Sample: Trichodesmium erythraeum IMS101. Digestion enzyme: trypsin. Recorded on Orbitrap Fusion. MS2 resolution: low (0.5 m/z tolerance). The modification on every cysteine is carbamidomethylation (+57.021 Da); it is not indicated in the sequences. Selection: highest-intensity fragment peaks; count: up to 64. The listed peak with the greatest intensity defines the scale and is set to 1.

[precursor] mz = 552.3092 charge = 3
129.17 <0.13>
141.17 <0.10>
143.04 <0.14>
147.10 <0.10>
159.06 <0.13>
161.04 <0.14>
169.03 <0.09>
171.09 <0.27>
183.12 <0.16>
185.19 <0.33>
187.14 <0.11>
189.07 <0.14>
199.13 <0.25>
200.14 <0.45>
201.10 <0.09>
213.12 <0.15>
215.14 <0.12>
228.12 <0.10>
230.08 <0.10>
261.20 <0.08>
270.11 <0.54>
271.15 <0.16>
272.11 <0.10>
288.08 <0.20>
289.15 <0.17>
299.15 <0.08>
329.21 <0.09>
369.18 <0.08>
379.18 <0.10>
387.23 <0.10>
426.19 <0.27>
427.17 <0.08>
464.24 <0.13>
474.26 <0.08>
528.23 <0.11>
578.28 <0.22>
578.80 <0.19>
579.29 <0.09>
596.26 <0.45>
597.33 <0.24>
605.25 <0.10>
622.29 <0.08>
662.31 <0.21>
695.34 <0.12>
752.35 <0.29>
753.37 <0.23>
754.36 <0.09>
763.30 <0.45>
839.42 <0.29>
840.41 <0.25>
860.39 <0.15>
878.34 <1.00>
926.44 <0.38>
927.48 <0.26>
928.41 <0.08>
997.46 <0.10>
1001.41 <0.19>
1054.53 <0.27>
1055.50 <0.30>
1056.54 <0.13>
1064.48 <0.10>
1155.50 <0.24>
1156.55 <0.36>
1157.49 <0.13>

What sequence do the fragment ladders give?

The 3+ precursor ion, m/z 552.3092, has neutral mass 1653.906 Da.

From the C-terminus, the y series, with water plus one proton (19.018) as its origin:
y1 147.10: +128.08 = K/Q
y3 289.15: +142.05 = a gap consistent with A + A
y4 426.19: +137.04 = H
y6 596.26: +170.07 = possibly A + V, or G + L/I (order not shown)
y7 695.34: +99.08 = V
y8 752.35: +57.01 = G
y9 839.42: +87.07 = S
y10 926.44: +87.02 = S
y11 997.46: +71.02 = A
y12 1054.53: +57.07 = G
y13 1155.50: +100.97 = T
How far from the last y ion to MH+? 499.41 = an unassigned stretch

b series, N-terminal end first, starting from the mass of a proton (1.007):
b2 189.07: +188.06 = possibly G + M, or S + T (order not shown)
b3 288.08: +99.01 = V
b4 387.23: +99.15 = V

The complement of y 1155.50 lies 113.19 from b 387.23: L/I

From these steps alone: {188.06}VVLTGASSGV{170.07}H{142.05}(K/Q). L = Leu or Ile.

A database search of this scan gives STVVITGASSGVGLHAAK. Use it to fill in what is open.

The gap of 188.06 is ST, calculated 188.080.
The gap of 170.07 is GL, calculated 170.106.
The gap of 142.05 is AA, calculated 142.074.
The peptide's calculated mass is 1653.905 Da.

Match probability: 99%
Interpreted peaks: y1 = 147.10, y3 = 289.15, y4 = 426.19, y6 = 596.26, y7 = 695.34, y8 = 752.35, y9 = 839.42, y10 = 926.44, y10 2+ = 464.24, y11 = 997.46, y12 = 1054.53, y12 2+ = 528.23, y13 = 1155.50, b2 = 189.07, b3 = 288.08, b4 = 387.23, y2-H2O = 200.14, b2-H2O = 171.09, b4-H2O = 369.18, a2 = 161.04, b3-H2O or y5 2+ = 270.11, y13 2+ or y6-H2O = 578.28, y4 isotope = 427.17, y10 isotope = 927.48